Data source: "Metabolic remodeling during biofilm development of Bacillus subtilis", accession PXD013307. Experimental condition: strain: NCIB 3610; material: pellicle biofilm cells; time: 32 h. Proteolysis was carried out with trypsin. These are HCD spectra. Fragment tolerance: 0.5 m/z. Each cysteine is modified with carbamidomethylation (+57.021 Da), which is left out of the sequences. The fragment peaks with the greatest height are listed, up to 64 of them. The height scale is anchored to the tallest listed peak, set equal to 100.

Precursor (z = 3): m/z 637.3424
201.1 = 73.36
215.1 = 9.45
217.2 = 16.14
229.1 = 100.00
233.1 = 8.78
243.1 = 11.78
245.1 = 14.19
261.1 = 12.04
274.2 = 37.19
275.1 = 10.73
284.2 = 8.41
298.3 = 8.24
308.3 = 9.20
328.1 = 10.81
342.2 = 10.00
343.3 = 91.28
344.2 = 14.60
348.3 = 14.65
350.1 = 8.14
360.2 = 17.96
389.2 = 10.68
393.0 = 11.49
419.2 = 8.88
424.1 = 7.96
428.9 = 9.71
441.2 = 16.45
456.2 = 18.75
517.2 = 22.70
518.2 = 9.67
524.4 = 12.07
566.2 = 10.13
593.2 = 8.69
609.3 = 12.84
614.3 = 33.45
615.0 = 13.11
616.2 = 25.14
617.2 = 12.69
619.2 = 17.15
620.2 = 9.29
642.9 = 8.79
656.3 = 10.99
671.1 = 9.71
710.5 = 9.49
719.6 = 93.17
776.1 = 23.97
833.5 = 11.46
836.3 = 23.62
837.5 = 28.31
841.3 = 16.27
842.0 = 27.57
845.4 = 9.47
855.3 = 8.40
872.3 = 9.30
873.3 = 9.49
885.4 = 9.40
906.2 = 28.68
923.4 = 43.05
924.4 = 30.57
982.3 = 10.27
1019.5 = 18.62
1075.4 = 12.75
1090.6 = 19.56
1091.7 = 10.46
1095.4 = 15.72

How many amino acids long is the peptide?
17 amino acid residues.

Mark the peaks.
a2 = 201.1, b2 = 229.1, b3-18 or b6^2+ = 342.2, y3 = 343.3, b3 = 360.2, y4 = 456.2, y11^2+ = 614.3, y6 = 656.3, y12^2+ = 671.1, y13^2+ = 719.6, y14^2+ = 776.1, y16^2+ = 906.2, y9 = 1019.5, y10 = 1090.6, y10 M+1 = 1091.7

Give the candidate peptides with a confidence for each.
VEMLPLHAFTDAEIPVK
Probability correct: 99%

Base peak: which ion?
m/z 229.1 is identified as b2, representing the first 2 residues (VE), charge 1+.

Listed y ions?
y3, y4, y6, y9, y10, y11, y12, y13, y14 and y16.

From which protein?
Uncharacterized protein YtxC (ytxC, P06569), residues 261 to 277.

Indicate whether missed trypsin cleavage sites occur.
No.